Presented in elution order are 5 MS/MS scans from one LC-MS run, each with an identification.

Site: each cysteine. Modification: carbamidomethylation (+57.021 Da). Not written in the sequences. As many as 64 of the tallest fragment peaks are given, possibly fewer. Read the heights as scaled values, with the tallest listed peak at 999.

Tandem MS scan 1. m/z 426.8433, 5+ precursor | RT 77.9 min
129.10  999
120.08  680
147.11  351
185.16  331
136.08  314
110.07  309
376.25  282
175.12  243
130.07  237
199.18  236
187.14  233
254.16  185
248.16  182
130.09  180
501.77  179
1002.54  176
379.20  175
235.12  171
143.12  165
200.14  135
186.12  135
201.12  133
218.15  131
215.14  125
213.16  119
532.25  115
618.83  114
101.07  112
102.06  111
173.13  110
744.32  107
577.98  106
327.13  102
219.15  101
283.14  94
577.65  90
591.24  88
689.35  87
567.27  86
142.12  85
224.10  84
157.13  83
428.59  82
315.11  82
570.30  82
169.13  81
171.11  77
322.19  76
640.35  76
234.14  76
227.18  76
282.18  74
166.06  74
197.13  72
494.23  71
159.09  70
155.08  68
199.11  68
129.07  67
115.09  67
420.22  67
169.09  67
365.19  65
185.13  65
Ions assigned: y1 +K at 147.11, y8 at 1002.54, y8^2 at 501.77, y9^2 +H at 570.30, y10^2 +P at 618.83, y15^3 at 577.65, b2 +LT at 215.14, y1-H2O at 129.10, y1-NH3 at 130.09, b2-H2O at 197.13, a2 at 187.14, Imm-Q at 101.07, Imm-E at 102.06, Imm-H at 110.07, y15^3 M+1 at 577.98
Proposed sequence: LTGKPGQVLPHPELCTVRK
Match probability: 90%
Not ruled out: nothing close
Chemical formula: C94H160N28O26S
Bond coverage: 6 of 18

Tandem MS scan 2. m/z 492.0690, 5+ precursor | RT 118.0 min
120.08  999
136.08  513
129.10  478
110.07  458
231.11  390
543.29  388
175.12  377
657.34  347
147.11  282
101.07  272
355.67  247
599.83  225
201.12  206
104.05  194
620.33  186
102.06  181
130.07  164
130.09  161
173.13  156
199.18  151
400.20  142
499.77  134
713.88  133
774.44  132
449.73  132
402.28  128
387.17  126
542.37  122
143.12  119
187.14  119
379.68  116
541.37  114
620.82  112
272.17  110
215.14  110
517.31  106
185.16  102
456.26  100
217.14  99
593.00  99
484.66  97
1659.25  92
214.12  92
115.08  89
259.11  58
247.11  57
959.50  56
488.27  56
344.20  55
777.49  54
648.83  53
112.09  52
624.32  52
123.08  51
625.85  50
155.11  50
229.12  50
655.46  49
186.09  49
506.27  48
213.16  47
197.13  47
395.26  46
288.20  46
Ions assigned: y1 +R at 175.12, y3 +KV at 402.28, y4 +D at 517.31, y6 +EK at 774.44, y7^2 +H at 456.26, y8^2 +S at 499.77, y9^2 +S at 543.29, y10^2 +L at 599.83, y11^2 +D at 657.34, y12^2 +L at 713.88, y11-NH3^2 at 648.83, b2-NH3 at 259.11, b3-NH3 at 387.17, b6-H2O^2 at 400.20, b7-H2O^2 at 449.73, b8-H2O^2 at 506.27, b10-H2O^2 at 620.33, b10-NH3^2 at 620.82, a1 at 101.07, p-H2O^5 at 488.27, int(LS-CO) at 173.13, int(VL-CO) at 185.16, int(LS) at 201.12, int(VL) at 213.16, int(LD) at 229.12, Imm-E at 102.06, Imm-H at 110.07, Imm-R-NH3 at 112.09, Imm-F at 120.08, Imm-Y at 136.08
Proposed sequence: QFQYLHVLLDLSSHEKDKVR selected as M+1
Match probability: 90%
Not ruled out: nothing close
Chemical formula: C111H175N31O32
Bond coverage: 10 of 19

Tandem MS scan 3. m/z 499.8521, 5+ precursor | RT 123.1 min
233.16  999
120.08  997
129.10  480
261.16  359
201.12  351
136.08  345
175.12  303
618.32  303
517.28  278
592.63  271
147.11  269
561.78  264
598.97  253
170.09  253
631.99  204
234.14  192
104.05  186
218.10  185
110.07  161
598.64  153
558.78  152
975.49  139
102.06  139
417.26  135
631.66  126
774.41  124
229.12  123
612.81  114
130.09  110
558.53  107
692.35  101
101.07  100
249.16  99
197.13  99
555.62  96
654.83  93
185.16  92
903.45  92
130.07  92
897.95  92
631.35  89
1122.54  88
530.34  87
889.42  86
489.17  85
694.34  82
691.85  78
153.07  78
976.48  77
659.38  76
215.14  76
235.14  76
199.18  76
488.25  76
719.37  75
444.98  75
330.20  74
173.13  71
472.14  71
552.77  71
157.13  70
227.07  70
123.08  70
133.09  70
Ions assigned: y1 +R at 175.12, y3 +NK at 417.26, y4 +I at 530.34, y5 +E at 659.38, y5^2 at 330.20, y6 +D at 774.41, y7 +E at 903.45, y10^2 +NKY at 654.83, y12^3 +LK at 517.28, y13^3 +D at 555.62, y14^3 +E at 598.64, y15^3 +V at 631.66, b4 at 489.17, b4-NH3 at 472.14, a2 at 218.10, Imm-Q at 101.07, Imm-E at 102.06, Imm-M at 104.05, Imm-Y at 136.08, y14^3 M+1 at 598.97
Proposed sequence: NMQDLVEDLKNKYEDEINKR selected as M+1
Match probability: 90%
Not ruled out: nothing close
Chemical formula: C105H172N30O38S
Bond coverage: 12 of 19

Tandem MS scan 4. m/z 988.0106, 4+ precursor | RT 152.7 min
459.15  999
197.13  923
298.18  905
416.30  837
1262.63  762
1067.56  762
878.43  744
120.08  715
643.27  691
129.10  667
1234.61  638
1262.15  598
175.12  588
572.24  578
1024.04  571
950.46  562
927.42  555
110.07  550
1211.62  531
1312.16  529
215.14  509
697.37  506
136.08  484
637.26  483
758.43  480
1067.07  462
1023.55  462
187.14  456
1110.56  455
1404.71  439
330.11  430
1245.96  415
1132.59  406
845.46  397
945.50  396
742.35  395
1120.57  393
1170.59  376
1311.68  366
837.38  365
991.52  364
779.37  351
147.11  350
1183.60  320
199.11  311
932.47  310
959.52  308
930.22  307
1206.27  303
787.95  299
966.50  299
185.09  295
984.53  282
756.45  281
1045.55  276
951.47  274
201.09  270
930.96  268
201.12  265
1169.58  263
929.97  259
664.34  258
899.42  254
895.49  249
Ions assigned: y1 +K at 147.11, y3 +LR at 416.30, y16^2 at 945.50, y18^2 +GV at 1023.55, y19^2 +S at 1067.07, y20^2 +M at 1132.59, y23^2 +SAT at 1262.15, y24^2 +V at 1311.68, y33^3 at 1211.62, b2 +LT at 215.14, y1-H2O at 129.10, b2-H2O at 197.13, b3-H2O at 298.18, a2 at 187.14, Imm-H at 110.07, Imm-F at 120.08, Imm-Y at 136.08, y19^2 M+1 at 1067.56
Proposed sequence: LTTPTYGDLNHLVSATMSGVTTCLRFPGQLNADLRK selected as M+1
Match probability: 85%
Not ruled out: something else [15%]
Chemical formula: C171H279N49O54S2
Bond coverage: 10 of 35

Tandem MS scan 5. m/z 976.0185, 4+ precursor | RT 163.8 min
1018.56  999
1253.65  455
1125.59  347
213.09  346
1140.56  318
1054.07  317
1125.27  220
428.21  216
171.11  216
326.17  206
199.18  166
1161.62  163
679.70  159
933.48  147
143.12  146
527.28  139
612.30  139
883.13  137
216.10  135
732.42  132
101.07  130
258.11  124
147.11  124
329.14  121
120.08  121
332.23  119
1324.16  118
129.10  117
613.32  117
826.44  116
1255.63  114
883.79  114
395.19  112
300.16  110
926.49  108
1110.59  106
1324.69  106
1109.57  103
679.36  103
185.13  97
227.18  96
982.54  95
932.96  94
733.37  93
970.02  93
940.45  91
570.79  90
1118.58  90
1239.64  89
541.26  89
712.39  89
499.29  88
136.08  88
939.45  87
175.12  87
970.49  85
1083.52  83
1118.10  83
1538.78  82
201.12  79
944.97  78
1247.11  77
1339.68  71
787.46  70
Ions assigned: y1 +K at 147.11, y3 +GK at 332.23, y7 at 732.42, y13^2 at 712.39, y15^2 +LD at 826.44, y18^2 +SSL at 970.02, y19^2 +P at 1018.56, y19^3 at 679.36, y20^2 +A at 1054.07, y21^2 +Q at 1118.10, y22^2 +S at 1161.62, y25^3 +PDL at 883.13, y32^3 at 1125.27, b2 +VA at 171.11, b3 +E at 300.16, b4 +Q at 428.21, b5 +V at 527.28, b11 at 1140.56, b11^2 at 570.79, b12 +I at 1253.65, b14^2 +PD at 733.37, b18^2 at 932.96, b32^3 at 1109.57, y1-H2O at 129.10, a2 at 143.12, a5 at 499.29, int(AL) at 185.13, int(LL-CO) at 199.18, int(LS) at 201.12, int(PD) at 213.09, int(SQ) at 216.10, int(LL) at 227.18, int(EQ) at 258.11, int(DIP) at 326.17, int(AEQ) at 329.14, int(PDLSQ) at 541.26, int(PDLSQA) at 612.30, int(PSSLLD) at 613.32, Imm-Q at 101.07, y19^3 M+1 at 679.70
Proposed sequence: VAEQVGIDRGDIPDLSQAPSSLLDALEQHLASLEGKK selected as M+1
Match probability: 90%
Not ruled out: nothing close
Chemical formula: C168H279N47O59
Bond coverage: 18 of 36

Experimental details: Material from Homo sapiens was analysed. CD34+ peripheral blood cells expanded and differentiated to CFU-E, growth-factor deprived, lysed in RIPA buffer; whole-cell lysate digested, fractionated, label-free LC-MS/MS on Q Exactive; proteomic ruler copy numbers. Experimental condition: strain: primary erythroid progenitor (CFU-E) cells; material: whole cell lysate; clinical group: healthy donor; treatment: unstimulated, growth factor deprived; method: label-free LC-MS/MS, Q Exactive. The digestion used trypsin. Peptides were fragmented with HCD.